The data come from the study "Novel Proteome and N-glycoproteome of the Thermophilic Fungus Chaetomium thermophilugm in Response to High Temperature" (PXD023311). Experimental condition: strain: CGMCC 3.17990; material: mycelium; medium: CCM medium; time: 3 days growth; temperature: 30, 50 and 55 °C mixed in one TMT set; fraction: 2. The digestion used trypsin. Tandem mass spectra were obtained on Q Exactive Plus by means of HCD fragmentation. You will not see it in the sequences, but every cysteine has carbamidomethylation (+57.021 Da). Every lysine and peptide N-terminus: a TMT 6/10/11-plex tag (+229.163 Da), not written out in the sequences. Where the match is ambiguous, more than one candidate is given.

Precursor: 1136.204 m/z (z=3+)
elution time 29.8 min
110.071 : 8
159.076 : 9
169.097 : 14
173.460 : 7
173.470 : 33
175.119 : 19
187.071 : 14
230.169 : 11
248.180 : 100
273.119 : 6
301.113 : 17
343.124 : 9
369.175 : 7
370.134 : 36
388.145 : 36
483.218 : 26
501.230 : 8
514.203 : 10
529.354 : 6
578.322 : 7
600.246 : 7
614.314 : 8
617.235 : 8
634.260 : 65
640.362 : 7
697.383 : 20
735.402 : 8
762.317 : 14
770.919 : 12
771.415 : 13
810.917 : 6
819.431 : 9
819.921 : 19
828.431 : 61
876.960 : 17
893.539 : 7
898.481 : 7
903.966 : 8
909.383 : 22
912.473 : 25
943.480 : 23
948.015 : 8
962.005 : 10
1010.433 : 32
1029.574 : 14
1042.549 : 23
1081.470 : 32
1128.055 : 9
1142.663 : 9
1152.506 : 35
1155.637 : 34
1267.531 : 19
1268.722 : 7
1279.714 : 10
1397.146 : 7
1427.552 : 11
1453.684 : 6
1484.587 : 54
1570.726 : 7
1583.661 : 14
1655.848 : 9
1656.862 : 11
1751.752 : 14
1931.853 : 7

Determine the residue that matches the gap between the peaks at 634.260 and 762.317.
With a residue mass of 128.059, glutamine (Q) matches the gap of 128.057.

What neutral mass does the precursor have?
3405.590 Da; that is (m/z − 1.00728) times 3.

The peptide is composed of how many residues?
Length: 29 residues.

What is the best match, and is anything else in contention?
DANSILVSIHNFDPAVGCDAATFQPCSDR (very high)

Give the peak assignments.
* 175.119 = y1
* 634.260 = y5
* 762.317 = y6
* 909.383 = y7
* 1010.433 = y8
* 1081.470 = y9
* 1152.506 = y10
* 1267.531 = y11
* 1427.552 = y12
* 1484.587 = y13
* 1583.661 = y14
* 1751.752 = y16
* 1029.574 = b8
* 1142.663 = b9
* 1279.714 = b10
* 640.362 = b10^2
* 697.383 = b11^2
* 770.919 = b12^2
* 1655.848 = b13
* 828.431 = b13^2
* 876.960 = b14^2
* 912.473 = b15^2
* 962.005 = b16^2
* 1128.055 = b19^2
* 273.119 = y2-NH3
* 617.235 = y5-NH3
* 819.431 = b13-H2O^2
* 819.921 = b13-NH3^2
* 903.966 = b15-NH3^2
* 159.076 = DA-CO internal
* 169.097 = PA internal
* 187.071 = DA internal
* 514.203 = HNFD internal
* 600.246 = PAVGCD internal
* 110.071 = immonium H
* 230.169 = intact tag
* 771.415 = b12^2 13C
* 1656.862 = b13 13C

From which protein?
Glucoamylase (CTHT_0002240, G0RZA2, Chaetomium thermophilum), residues 316 to 344.

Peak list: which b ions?
b8, b9, b10, b11, b12, b13, b14, b15, b16 and b19.

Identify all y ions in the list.
y1, y5, y6, y7, y8, y9, y10, y11, y12, y13, y14 and y16.